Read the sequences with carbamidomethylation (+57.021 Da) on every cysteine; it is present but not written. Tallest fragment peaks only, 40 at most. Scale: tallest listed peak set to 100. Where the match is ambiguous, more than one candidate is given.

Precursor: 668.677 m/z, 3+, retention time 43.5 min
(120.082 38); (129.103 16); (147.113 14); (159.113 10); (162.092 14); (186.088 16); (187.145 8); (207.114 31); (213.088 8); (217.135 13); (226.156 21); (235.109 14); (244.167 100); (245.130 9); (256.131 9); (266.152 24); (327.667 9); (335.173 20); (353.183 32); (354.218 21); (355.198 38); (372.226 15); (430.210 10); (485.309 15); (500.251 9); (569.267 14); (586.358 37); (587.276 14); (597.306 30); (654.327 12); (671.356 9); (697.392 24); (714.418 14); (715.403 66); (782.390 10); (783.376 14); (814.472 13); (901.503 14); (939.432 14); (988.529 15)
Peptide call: FSPPASPFGQSSVQ(+0.98)TIQPK, 0.99
Chemical formula: C91H138N22O29; Bond coverage: 11 of 18; Protein match: Neurensin-2 (NRSN2, Q9GZP1); Residues: 183-201; Taxon: Homo sapiens; Measured neutral mass: 2003.009 Da; Order not shown by the fragments: F1-S2, P3-A5, S6-Q10
Peak assignments:
147.113 y1
244.167 y2
372.226 y3
485.309 y4
586.358 y5
715.403 y6
814.472 y7
901.503 y8
988.529 y9
235.109 b2
500.251 b5
129.103 y1-H2O
226.156 y2-H2O
354.218 y3-H2O
355.198 y3-NH3
697.392 y6-H2O
569.267 b6-H2O
207.114 a2
186.088 internal GQ
217.135 internal PF-CO
245.130 internal PF
256.131 internal PAS
266.152 internal PPA
353.183 internal SPPA
430.210 internal PFGQ
597.306 internal PPASPF
120.082 F immonium

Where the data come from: The sample analysed here came from Homo sapiens. Fragmentation method: HCD.